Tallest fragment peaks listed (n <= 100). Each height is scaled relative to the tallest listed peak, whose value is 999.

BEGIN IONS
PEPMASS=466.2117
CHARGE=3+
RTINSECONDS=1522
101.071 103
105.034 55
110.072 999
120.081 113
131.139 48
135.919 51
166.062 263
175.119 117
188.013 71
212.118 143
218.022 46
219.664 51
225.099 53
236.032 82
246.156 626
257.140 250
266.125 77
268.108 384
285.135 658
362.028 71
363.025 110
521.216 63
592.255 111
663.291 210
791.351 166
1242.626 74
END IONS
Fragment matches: 175.119 -> y1 +R, 246.156 -> y2 +A, 521.216 -> y4 +C[+57.0215]D, 592.255 -> y5 +A, 663.291 -> y6 +A, 791.351 -> y7 +Q, 285.135 -> b2 +FH, 257.140 -> a2, 225.099 -> internal SH, 266.125 -> internal HQ, 101.071 -> imm. Q, 110.072 -> imm. H, 120.081 -> imm. F
Suggested sequence: FHPSHQAAC[+57.0215]DAR
Conf.: 0.99
Alternative assignments: nothing close
PTMs: carbamidomethylation on C9
Elemental formula: C58H85N21O18S
Calculated mass: 1395.6102 Da
Precursor mass error: +2.2 ppm
Share of listed intensity explained: 71%
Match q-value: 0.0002
Protein: Unspecified product (LtaPh_3669500, A0A640KX31)
Location: 107-118
Taxon: Leishmania tarentolae
Neutral mass: 1395.613 Da
Order taken from the database: F1-H2, P3-H5, C9-D10

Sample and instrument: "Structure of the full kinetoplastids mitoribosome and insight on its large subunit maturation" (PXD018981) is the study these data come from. Species in the dataset: Leishmania tarentolae and Trypanosoma cruzi cruzi. Enzyme used for proteolysis: trypsin. The spectra were recorded on Q Exactive.